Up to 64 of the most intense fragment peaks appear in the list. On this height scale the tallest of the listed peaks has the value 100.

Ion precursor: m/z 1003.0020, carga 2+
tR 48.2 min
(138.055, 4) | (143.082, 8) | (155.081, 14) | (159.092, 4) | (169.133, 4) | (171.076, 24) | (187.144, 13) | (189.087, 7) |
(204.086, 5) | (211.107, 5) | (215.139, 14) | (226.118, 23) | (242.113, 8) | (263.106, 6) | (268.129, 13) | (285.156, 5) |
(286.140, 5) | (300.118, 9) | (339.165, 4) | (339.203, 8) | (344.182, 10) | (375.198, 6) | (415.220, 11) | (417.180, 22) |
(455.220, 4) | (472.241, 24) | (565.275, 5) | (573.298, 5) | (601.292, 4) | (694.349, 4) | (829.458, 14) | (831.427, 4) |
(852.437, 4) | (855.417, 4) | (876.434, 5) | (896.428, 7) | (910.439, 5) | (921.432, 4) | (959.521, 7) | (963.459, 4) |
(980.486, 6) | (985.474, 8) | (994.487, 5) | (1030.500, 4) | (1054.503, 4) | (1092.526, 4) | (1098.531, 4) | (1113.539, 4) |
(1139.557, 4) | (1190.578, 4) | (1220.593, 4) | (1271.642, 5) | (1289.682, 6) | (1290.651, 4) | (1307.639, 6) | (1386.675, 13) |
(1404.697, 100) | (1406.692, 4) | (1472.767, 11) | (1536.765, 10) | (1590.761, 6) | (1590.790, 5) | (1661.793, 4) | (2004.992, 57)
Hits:
- TLEAWPSTDKTKREEVD - fairly confident, 90%
Monoisotopic mass: 2003.9800 Da | Share of listed intensity explained: 47% | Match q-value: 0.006 | Protein: Amelogenin, X isoform (AMELX, Q99217) | Taxon: Homo sapiens | Precursor neutral mass: 2003.989 Da | Order not fixed by the main ion series: T1-L2, T8-K10, T11-D17
Matched peaks: 159.092 (immonium W), 187.144 (a2), 215.139 (b2), 268.129 (internal PST-H2O), 286.140 (internal PST), 344.182 (b3), 415.220 (b4), 565.275 (b10++), 573.298 (a5), 601.292 (b5), 694.349 (y12-NH3++), 876.434 (y7), 994.487 (p-NH3++), 1220.593 (y10), 1307.639 (y11), 1386.675 (y12-H2O), 1404.697 (y12), 1590.790 (y13), 1661.793 (y14), 2004.992 (p)

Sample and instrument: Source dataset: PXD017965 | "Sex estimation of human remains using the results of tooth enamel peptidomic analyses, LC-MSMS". The sample was prepared from Homo sapiens. The sample: material: tooth enamel (archaeological remains). Was there a digestion step? No, the peptides were measured without protease treatment. The instrument used was Q Exactive.